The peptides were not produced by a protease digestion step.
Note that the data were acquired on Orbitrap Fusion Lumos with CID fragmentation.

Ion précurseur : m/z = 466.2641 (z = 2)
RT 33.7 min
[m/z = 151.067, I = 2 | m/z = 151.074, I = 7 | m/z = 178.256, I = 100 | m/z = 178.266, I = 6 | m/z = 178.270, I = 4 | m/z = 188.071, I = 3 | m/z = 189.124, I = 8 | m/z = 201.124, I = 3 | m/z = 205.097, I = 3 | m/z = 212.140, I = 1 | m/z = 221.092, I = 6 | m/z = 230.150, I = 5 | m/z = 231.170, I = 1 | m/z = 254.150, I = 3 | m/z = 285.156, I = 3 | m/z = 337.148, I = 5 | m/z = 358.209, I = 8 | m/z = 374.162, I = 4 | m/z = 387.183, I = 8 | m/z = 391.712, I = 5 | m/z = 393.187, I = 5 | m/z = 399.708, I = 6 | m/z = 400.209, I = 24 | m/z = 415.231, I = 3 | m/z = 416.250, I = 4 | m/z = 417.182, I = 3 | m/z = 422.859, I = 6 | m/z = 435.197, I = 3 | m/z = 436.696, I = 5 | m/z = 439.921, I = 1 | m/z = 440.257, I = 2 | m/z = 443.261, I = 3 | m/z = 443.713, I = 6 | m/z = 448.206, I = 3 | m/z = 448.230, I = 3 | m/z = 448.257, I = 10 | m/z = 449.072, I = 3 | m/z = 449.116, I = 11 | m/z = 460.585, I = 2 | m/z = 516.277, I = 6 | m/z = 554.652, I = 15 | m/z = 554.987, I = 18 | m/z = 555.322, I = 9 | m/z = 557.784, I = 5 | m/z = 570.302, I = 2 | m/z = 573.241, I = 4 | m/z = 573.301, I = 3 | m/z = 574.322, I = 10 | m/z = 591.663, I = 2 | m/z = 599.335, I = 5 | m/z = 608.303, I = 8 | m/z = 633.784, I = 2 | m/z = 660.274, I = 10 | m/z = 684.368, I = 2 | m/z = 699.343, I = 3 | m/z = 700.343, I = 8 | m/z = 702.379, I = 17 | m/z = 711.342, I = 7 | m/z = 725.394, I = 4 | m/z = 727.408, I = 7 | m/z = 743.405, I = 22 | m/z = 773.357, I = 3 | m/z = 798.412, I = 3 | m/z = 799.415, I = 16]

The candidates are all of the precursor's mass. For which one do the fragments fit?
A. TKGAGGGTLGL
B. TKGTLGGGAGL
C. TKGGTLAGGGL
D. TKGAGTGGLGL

Answer: D

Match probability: 0.99
Peak identities:
| m/z | ion |
|---|---|
| 189.124 | y2 |
| 416.250 | y5 |
| 574.322 | y7 |
| 702.379 | y9 |
| 230.150 | b2 |
| 358.209 | b4 |
| 415.231 | b5 |
| 516.277 | b6 |
| 573.301 | b7 |
| 743.405 | b9 |
| 684.368 | y9-H2O |
| 212.140 | b2-H2O |
| 725.394 | b9-H2O |
| 391.712 | b10-H2O++ |
| 285.156 | int GGLG |